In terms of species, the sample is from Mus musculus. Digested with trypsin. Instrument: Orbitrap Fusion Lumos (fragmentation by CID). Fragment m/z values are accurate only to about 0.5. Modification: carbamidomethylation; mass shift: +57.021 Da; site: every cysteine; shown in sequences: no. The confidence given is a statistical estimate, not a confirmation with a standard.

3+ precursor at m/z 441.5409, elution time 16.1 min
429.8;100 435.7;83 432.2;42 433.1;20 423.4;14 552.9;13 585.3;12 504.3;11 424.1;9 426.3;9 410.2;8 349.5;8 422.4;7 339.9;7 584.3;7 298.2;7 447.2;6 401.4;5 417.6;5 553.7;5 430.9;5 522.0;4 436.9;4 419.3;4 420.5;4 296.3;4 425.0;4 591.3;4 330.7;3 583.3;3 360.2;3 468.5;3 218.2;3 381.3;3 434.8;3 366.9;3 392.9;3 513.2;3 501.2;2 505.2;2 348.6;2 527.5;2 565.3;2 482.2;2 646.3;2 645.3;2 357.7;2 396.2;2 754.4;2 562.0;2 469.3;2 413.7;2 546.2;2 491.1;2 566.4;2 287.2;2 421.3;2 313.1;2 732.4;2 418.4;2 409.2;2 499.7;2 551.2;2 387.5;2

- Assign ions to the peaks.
  m/z 429.8: b9-18^2+
m/z 435.7: prec-18^3+
m/z 504.3: y5
m/z 447.2: y4
m/z 591.3: y6
m/z 360.2: y3
m/z 501.2: b4
m/z 505.2: y5 isotope
m/z 645.3: b6
m/z 732.4: b7

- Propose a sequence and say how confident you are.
  1. AKDWGSSSGSQGR [confident, 99%]

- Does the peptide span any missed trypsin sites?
  After K2; 1 in total.